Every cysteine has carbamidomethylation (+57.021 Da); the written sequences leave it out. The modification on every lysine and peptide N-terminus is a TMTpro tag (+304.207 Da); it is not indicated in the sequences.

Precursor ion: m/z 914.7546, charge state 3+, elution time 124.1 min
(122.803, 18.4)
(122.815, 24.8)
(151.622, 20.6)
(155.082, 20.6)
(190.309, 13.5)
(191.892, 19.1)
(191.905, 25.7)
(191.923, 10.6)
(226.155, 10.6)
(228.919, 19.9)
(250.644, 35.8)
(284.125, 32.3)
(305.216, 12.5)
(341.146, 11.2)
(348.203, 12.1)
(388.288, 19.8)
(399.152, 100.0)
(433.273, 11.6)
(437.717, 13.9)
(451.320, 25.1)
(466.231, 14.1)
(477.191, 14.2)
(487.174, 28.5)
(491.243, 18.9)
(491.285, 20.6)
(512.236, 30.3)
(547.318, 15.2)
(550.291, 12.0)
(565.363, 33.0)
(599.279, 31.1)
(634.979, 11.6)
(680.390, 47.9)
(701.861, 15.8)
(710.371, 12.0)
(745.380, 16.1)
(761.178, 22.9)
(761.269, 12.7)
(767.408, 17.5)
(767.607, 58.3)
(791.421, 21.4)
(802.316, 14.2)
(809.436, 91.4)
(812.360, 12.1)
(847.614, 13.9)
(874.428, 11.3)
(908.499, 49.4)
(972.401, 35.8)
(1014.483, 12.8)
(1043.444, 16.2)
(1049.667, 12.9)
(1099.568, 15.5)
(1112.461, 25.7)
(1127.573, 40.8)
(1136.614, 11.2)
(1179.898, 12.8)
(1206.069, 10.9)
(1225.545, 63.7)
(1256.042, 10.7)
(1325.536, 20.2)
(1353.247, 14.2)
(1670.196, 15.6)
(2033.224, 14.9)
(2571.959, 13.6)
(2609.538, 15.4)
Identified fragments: 451.320 = y1, 565.363 = y2, 680.390 = y3, 809.436 = y4, 908.499 = y5, 1136.614 = y7, 710.371 = y10^2, 433.273 = b1, 547.318 = b2, 972.401 = b5, 1043.444 = b6, 791.421 = y4-H2O, 701.861 = y10-NH3^2, 745.380 = b4-H3PO4, 874.428 = b5-H3PO4, 1112.461 = b7-H3PO4, 1225.545 = b8-H3PO4, 284.125 = int(PGE), 399.152 = int(PGED), 512.236 = int(PGEDI), 305.216 = whole tag
Possible peptides: {"QNS[Phospho]EEAS[Phospho]LPGEDIVEDNK": 0.99}
PTMs: phosphorylation on S3 and phosphorylation on S7
Elemental formula: C96[13C]14H180N24[15N]4O48P2
Precursor error: +3.2 ppm
Matched intensity: 46%
Backbone bonds with an ion: 11 of 17
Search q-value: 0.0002
From protein: Potassium voltage-gated channel subfamily KQT member 2 (Kcnq2, Q9Z351)
Species: Mus musculus
Precursor neutral mass: 2741.242 Da

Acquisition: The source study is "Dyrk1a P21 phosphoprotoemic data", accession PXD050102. The material is from Mus musculus. Whole brains snap-frozen, trypsin-digested, fractionated by solid-phase extraction; phosphopeptides enriched by site-specific antibody immunoaffinity (protein A beads); LC-MS/MS on Orbitrap Fusion. Conditions of this sample: material: whole brain; time: postnatal day 21; extract: phosphopeptide immunoaffinity enrichment. Protein digestion was performed with trypsin. Fragmentation by HCD; spectra measured on Orbitrap Fusion.